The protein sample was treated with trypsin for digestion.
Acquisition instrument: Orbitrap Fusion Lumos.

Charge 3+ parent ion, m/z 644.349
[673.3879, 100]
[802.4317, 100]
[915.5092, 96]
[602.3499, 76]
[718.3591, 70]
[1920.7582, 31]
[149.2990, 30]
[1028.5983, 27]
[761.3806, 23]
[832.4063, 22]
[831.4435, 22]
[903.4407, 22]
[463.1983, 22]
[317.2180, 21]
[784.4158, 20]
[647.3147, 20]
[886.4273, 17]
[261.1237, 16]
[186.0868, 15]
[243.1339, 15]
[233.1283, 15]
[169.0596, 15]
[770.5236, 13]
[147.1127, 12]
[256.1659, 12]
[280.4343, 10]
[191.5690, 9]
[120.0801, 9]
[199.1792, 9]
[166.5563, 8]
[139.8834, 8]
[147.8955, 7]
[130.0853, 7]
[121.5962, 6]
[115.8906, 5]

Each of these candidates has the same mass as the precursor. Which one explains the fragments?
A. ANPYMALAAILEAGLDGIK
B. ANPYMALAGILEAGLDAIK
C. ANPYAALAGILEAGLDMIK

Answer: A

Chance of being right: 99%
Peak labels: y1-NH3 130.0853; y1 147.1127; b2-NH3 169.0596; b2 186.0868; internal-PY-CO 233.1283; internal-LE 243.1339; internal-ALA 256.1659; internal-PY 261.1237; y3 317.2180; internal-PYMA 463.1983; y6 602.3499; y7 673.3879; y8-H2O 784.4158; y8 802.4317; b8 832.4063; b9 903.4407; y9 915.5092; y10 1028.5983